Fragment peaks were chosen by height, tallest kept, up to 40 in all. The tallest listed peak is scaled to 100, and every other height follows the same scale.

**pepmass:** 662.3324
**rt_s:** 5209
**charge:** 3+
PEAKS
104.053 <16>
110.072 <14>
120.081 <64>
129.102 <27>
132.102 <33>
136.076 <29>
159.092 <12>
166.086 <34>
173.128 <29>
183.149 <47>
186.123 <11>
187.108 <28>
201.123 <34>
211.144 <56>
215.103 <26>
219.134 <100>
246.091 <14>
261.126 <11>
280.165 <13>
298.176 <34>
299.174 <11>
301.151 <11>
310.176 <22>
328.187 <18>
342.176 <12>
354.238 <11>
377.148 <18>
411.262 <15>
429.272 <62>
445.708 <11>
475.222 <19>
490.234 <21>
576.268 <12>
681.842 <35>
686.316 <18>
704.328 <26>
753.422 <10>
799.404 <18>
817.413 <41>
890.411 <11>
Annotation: y1 +F at 166.09, b13²⁺ at 681.84, b8-H2O at 890.41, b8-H2O²⁺ at 445.71, imm(M) at 104.05, imm(H) at 110.07, imm(F) at 120.08
Candidates, best first: {"LADHQNQTIGVNALMNVF": 0.60}

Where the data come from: The specimen is from Drosophila melanogaster. Proteolysis: trypsin. Fragment spectra were generated by HCD and measured on Q Exactive.